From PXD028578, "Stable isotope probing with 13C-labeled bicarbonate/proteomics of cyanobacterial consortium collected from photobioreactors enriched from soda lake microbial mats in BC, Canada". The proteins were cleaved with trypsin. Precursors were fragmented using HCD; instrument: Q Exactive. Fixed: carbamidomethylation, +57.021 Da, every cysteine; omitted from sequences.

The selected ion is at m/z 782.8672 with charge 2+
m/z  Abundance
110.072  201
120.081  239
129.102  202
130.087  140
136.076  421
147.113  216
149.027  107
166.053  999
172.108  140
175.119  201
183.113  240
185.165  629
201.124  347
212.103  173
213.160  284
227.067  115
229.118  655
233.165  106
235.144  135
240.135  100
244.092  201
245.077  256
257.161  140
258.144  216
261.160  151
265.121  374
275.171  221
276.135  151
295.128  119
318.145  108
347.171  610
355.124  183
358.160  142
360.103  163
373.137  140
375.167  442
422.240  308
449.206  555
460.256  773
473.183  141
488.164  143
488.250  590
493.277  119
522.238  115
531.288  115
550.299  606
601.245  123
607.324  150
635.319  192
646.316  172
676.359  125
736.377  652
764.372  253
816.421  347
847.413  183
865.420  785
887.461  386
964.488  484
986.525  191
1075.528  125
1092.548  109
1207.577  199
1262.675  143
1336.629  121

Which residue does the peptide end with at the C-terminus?
The residue is lysine (K).

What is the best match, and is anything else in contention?
LDEDQVEWGAFQK [very strong]

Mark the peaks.
ion	m/z
y1	147.11
y2	275.17
y3	422.24
y4	493.28
y5	550.30
y6	736.38
y7	865.42
y8	964.49
y9	1092.55
y10	1207.58
b2	229.12
b3	358.16
b4	473.18
b5	601.25
y1-H2O	129.10
y1-NH3	130.09
y2-H2O	257.16
y2-NH3	258.14
y7-H2O	847.41
y9-NH3	1075.53
a2	201.12
internal GAF	276.14
internal AFQ	347.17
internal EDQ-H2O	355.12
internal DED	360.10
internal EDQ	373.14
internal DEDQ	488.16
imm(F)	120.08

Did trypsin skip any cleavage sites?
Missed sites: 0.

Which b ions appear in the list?
b2, b3, b4 and b5.